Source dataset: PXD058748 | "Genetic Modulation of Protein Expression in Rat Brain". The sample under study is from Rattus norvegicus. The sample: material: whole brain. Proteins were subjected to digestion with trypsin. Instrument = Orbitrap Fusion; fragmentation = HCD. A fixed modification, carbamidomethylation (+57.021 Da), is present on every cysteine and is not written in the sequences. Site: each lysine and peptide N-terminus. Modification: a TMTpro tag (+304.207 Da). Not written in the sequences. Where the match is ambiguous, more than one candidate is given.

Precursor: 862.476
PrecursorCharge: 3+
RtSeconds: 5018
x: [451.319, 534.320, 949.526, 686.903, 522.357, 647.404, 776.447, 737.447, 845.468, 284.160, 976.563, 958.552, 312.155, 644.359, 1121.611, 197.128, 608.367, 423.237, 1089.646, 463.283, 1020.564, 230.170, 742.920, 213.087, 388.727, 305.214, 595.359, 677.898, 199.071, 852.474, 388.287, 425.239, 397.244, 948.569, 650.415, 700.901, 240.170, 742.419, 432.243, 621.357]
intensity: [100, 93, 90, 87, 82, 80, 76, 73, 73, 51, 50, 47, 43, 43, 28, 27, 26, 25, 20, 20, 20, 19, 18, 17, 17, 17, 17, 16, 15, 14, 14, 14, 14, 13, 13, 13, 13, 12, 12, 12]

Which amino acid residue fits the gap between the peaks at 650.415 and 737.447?
The distance between the peaks is 87.032, which fits the residue mass of serine (S), 87.032.

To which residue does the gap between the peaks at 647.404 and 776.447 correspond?
The residue matching the gap of 129.043 is glutamate (E), residue mass 129.043.

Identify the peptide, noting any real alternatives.
GTALESLIM(ox)DITAPDSQAK, 90%

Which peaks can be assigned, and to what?
mz,ion
451.319,y1
522.357,y2
650.415,y3
737.447,y4
852.474,y5
949.526,y6
1020.564,y7
1121.611,y8
463.283,b2
534.320,b3
647.404,b4
776.447,b5
976.563,b7
1089.646,b8
845.468,b6-18
958.552,b7-18
948.569,a7
213.087,PD internal
305.214,tag ion

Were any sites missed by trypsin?
No, none.

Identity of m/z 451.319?
What appears at m/z 451.319 is y1, namely the last residue (K), charge 1+.

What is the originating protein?
Microtubule-actin cross-linking factor 1 (Macf1, D3ZHV2), residues 2323 to 2341.